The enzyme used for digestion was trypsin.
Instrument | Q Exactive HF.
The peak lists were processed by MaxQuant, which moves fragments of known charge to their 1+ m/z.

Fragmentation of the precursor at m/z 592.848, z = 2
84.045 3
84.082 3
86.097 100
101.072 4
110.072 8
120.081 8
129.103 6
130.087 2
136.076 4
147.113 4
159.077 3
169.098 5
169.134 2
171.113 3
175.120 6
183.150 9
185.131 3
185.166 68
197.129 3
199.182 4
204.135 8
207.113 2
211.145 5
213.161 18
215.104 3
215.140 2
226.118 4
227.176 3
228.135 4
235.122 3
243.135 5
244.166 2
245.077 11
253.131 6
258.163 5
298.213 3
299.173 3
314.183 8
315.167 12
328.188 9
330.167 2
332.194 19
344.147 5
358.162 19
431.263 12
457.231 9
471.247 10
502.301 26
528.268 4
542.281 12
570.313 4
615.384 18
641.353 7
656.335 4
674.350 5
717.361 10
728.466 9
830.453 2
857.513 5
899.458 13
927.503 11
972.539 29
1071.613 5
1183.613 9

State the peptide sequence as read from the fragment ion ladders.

Precursor: m/z 592.848; charge: 2+; neutral mass: 1183.681 Da.

Beginning at water plus a proton (19.018), read the y ions from the C-terminus:
y1 147.113: +128.095 = K
y2 204.135: +57.022 = G
y3 332.194: +128.059 = Q
y4 431.263: +99.069 = V
y5 502.301: +71.038 = A
y6 615.384: +113.083 = L/I
y7 728.466: +113.082 = L/I
y8 857.513: +129.047 = E
y9 972.539: +115.026 = D
y10 1071.613: +99.074 = V
Last y -> MH+ (whole peptide): 113.08 = L/I

Beginning at a proton (1.007), read the b ions from the N-terminus:
b2 213.161: +212.154 = a gap that may be L/I + V (this step gives no order)
b3 328.188: +115.027 = D
b4 457.231: +129.043 = E
b5 570.313: +113.082 = L/I

The spectrum matches IVDELIAVQGK, whose calculated mass is 1183.681 Da. Caveat: nothing in these steps tells L from I.

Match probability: 99%
Peak identities: 84.045 (imm E-H2O), 84.082 (imm K-NH3), 86.097 (imm L/I), 101.072 (imm Q), 129.103 (y1-H2O), 130.087 (y1-NH3), 147.113 (y1), 171.113 (internal AV), 185.131 (internal IA), 185.166 (a2), 199.182 (internal LI-CO), 204.135 (y2), 213.161 (b2), 215.104 (internal VD), 215.140 (internal EL-CO), 227.176 (internal LI), 228.135 (internal VQ), 243.135 (internal EL), 245.077 (internal DE), 298.213 (internal LIA), 299.173 (internal AVQ), 314.183 (y3-H2O), 315.167 (y3-NH3), 328.188 (b3), 332.194 (y3), 344.147 (internal VDE), 358.162 (internal DEL), 431.263 (y4), 457.231 (b4), 471.247 (internal DELI), 502.301 (y5), 570.313 (b5), 615.384 (y6), 728.466 (y7), 857.513 (y8), 972.539 (y9), 1071.613 (y10)